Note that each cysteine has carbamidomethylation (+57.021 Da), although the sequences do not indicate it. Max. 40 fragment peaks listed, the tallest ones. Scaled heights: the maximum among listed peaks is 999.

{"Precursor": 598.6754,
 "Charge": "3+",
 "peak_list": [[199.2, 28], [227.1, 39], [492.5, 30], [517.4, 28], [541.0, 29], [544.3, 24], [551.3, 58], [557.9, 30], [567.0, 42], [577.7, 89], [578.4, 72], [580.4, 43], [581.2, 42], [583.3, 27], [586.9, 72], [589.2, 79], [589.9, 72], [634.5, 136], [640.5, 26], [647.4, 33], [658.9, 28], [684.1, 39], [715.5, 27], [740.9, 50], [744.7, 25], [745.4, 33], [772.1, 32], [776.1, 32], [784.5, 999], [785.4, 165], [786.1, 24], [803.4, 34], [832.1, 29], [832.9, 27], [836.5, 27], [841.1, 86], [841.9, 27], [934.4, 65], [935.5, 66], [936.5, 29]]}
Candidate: ILSNVLGIHETSLELR
Confidence: 99%
Also possible: -
PTMs: none
Molecular formula: C79H136N22O25
Calculated mass: 1793.0047 Da
Matched intensity: 52%
Backbone bonds with an ion: 6 of 15
Protein match: Phosphotransferase (KP509_23G007200, A0A8T2RWN8)
Location: 439-454
Peak labels:
ion	m/z
a(2)	199.2
b(2)	227.1
y(10)^2	577.7
y(11)^2	634.5
b(6)	640.5
y(12)^2	684.1
y(13)^2	740.9
y(14)^2	784.5
y(15)^2	841.1

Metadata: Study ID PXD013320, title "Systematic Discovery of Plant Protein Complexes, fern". Species of origin: Ceratopteris richardii. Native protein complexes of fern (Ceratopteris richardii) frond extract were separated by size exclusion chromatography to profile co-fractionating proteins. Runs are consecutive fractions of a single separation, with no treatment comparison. The digestion used trypsin. Spectra were acquired on Orbitrap Fusion. MS2 resolution: low (0.5 m/z tolerance).